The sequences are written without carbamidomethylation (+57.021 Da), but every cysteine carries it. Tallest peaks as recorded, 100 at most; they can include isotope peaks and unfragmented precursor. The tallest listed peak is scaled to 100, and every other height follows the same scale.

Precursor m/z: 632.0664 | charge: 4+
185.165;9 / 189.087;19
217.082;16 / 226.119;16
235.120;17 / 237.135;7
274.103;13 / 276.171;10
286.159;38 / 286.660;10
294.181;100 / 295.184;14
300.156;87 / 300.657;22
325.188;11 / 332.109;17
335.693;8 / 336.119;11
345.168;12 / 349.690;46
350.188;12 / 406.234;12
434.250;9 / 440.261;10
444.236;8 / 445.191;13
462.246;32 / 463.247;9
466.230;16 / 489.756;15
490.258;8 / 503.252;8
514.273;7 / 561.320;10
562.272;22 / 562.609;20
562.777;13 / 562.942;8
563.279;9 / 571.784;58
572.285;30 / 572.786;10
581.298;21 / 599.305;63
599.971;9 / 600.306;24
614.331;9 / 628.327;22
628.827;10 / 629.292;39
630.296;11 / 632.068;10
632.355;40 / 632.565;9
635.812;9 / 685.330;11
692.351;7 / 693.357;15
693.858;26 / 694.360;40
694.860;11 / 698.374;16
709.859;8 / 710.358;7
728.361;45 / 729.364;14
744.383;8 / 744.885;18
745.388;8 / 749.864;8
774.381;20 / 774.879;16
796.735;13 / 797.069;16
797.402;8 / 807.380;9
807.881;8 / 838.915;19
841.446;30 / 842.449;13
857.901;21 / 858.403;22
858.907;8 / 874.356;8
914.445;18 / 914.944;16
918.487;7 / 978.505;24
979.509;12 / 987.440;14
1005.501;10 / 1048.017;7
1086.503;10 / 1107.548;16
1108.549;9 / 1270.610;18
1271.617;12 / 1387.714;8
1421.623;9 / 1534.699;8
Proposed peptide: HPQVHVLTDDIYEHLVYGDFK (firm)
Modified residues: none; Intensity explained: 76%; Bond coverage: 17 of 20; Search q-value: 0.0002; Observed mass: 2524.236 Da; Residues whose order the peaks leave open: Q3-V4, G18-D19, F20-K21
Annotated peaks: 189.087 [int(TD-CO)] | 217.082 [int(TD)] | 226.119 [int(PQ)] | 235.120 [b2] | 237.135 [int(VH)] | 276.171 [y2-H2O] | 294.181 [y2] | 295.184 [y2 iso1] | 300.156 [b5++] | 300.657 [b5++ iso1] | 325.188 [int(PQV)] | 332.109 [int(TDD)] | 336.119 [int(YGD)] | 345.168 [b3-H2O] | 349.690 [b6++] | 406.234 [b7++] | 434.250 [a4] | 444.236 [b4-H2O] | 445.191 [int(LTDD)] | 462.246 [b4] | 463.247 [b4 iso1] | 466.230 [y4] | 489.756 [y8++] | 490.258 [y8++ iso1] | 514.273 [b9++] | 562.272 [b14+++] | 562.609 [b14+++ iso1] | 562.942 [b14+++ iso2] | 563.279 [b14+++ iso3] | 571.784 [b10++] | 572.285 [b10++ iso1] | 572.786 [b10++ iso2] | 581.298 [b5-H2O] | 599.305 [b5] | 599.971 [b15+++] | 600.306 [b5 iso1] | 628.327 [b11++] | 628.827 [b11++ iso1] | 629.292 [y5] | 630.296 [y5 iso1] | 632.068 [precursor++++] | 635.812 [y10++] | 692.351 [y11++] | 698.374 [b6] | 709.859 [b12++] | 710.358 [b12++ iso1] | 728.361 [y6] | 729.364 [y6 iso1] | 749.864 [y12++] | 774.381 [b13++] | 774.879 [b13++ iso1] | 796.735 [y20+++] | 797.069 [y20+++ iso1] | 797.402 [y20+++ iso2] | 807.380 [y13++] | 807.881 [y13++ iso1] | 841.446 [y7] | 842.449 [y7 iso1] | 857.901 [y14++] | 858.403 [y14++ iso1] | 858.907 [y14++ iso2] | 914.445 [y15++] | 914.944 [y15++ iso1] | 978.505 [y8] | 979.509 [y8 iso1] | 1107.548 [y9] | 1108.549 [y9 iso1] | 1270.610 [y10] | 1271.617 [y10 iso1]

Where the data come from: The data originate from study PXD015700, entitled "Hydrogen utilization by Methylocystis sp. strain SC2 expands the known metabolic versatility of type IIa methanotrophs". The sample was prepared from Methylocystis hydrogenophila. The sample: strain: SC2; material: cells. Proteolysis: trypsin. Which instrument? Q Exactive.